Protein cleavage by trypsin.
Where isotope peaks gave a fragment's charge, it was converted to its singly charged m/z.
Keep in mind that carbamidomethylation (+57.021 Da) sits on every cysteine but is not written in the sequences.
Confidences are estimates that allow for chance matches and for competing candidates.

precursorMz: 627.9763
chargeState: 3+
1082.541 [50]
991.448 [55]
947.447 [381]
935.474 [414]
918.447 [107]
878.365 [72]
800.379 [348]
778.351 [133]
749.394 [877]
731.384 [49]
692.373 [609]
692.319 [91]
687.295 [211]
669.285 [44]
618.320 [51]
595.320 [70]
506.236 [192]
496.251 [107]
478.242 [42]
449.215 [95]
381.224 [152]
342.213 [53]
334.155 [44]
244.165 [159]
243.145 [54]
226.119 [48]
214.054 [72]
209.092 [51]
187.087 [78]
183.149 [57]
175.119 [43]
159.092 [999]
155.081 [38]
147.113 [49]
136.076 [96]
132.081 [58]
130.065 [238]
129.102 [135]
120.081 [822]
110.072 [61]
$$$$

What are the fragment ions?
147.11 → y1 +K
244.17 → y2 +P
381.22 → y3 +H
496.25 → y4 +D
595.32 → y5 +V
692.37 → y6 +P
749.39 → y7 +G
935.47 → y8 +W
1082.54 → y9 +F
243.15 → b2 +NK
342.21 → b3 +V
687.30 → b6 +DDD
800.38 → b7 +L
947.45 → b8 +F
129.10 → y1-18
478.24 → y4-18
731.38 → y7-18
918.45 → y8-17
226.12 → b2-17
669.29 → b6-18
155.08 → GP internal
334.16 → FW internal
449.22 → PVDH internal
110.07 → immonium H
120.08 → immonium F
159.09 → immonium W

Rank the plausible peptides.
NKVDDDLFWGPVDHPK
Match probability: 99%

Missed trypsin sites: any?
The enzyme failed to cut after K2, giving a count of 1.

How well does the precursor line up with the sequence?
Calculated m/z 627.9758 implies an error of +0.7 ppm.

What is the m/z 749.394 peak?
m/z: 749.394 | Ion: y7 | Description: the last 7 residues (GPVDHPK), charge 1+